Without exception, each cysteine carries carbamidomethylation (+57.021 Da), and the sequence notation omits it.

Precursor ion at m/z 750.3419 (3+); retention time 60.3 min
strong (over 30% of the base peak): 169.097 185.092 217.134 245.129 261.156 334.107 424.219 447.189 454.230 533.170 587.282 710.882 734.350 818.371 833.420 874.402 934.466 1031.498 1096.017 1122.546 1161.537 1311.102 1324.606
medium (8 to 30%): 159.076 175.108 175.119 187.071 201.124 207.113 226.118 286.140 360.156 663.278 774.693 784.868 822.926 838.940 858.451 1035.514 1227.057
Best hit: GEM(ox)LSFPFN(deam)SSTTVFYYNK (95%)
Calculated mass: 2248.0034 Da
Mass error: +0.2 ppm
Explained intensity: 53%
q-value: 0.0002
Source protein: sn-glycerol-3-phosphate-binding periplasmic protein UgpB (ugpB, Q0K995)
Protein positions: 135-153
Observed mass: 2248.004 Da
Ions assigned: 261.156 (y2+), 424.219 (y3+), 587.282 (y4+), 734.350 (y5+), 833.420 (y6+), 934.466 (y7+), 1035.514 (y8+), 1122.546 (y9+), 1324.606 (y11+), 784.868 (y13++), 187.071 (b2+), 334.107 (b3+), 447.189 (b4+), 663.278 (b6-H2O+), 159.076 (a2+), 201.124 (internal LS), 217.134 (internal FP-CO), 245.129 (internal FP), 360.156 (internal PFN(deam))

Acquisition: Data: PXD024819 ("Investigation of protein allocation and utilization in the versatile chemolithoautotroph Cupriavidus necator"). Sample: Cupriavidus necator H16. Sample conditions: strain: H16 (DSM 428); genome: GCA_000009285.2; material: whole cells; setting: chemostat steady state; medium: minimal medium, ammonium limitation (fructose carbon source); dilution rate: 0.20 per hour. The proteins were cleaved with trypsin. Spectra were recorded on Q Exactive HF using HCD fragmentation.